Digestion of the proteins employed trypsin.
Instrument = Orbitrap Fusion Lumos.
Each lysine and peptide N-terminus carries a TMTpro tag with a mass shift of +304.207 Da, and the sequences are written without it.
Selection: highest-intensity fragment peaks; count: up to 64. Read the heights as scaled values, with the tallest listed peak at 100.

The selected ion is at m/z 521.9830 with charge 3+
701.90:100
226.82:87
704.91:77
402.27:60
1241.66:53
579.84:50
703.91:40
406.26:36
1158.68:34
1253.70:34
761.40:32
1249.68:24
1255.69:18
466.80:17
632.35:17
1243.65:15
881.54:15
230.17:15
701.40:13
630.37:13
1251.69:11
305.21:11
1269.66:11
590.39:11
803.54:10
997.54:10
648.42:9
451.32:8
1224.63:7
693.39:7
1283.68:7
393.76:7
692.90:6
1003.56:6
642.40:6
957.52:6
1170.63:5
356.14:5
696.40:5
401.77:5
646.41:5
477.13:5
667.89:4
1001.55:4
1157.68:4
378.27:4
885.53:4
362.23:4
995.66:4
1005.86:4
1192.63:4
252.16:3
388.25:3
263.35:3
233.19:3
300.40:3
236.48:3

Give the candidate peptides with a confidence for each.
TPEEPVKR
Estimated confidence: highly likely, 95%
Other contenders: n/a

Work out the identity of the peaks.
cleaved tag (305.21), internal PEE (356.14), a1 (378.27), y4-NH3²⁺ (393.76), y4²⁺ (402.27), b1 (406.26), y5²⁺ (466.80), y7²⁺ (579.84), y2-NH3 (590.39), b3 (632.35), b4 (761.40), y4 (803.54), b6 (957.52), y7 (1158.68)

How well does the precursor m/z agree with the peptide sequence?
Against the calculated m/z of 521.9832, the error is -0.4 ppm.